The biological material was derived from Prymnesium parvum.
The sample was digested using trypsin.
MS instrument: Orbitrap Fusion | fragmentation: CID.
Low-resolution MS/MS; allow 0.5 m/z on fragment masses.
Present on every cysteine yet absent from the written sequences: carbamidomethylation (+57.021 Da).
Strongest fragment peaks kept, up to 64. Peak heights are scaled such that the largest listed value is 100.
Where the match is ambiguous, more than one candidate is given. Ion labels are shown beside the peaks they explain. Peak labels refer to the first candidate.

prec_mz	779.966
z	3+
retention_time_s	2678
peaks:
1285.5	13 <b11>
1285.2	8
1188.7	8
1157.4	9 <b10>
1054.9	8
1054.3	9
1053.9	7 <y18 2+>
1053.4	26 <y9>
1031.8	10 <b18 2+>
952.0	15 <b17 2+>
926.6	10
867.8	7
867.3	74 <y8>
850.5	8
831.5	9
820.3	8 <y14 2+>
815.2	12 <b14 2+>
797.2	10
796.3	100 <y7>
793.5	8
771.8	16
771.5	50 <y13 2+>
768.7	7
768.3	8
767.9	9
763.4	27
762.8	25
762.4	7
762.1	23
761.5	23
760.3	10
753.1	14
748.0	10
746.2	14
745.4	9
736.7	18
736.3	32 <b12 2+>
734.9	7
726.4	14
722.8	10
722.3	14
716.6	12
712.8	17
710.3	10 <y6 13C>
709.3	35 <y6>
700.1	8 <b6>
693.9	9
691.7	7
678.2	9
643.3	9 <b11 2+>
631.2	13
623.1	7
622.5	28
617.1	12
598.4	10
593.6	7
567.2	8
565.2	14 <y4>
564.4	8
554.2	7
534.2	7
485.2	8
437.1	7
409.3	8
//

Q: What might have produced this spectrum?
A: ACSDEHPECAQWASSGECTR, 0.99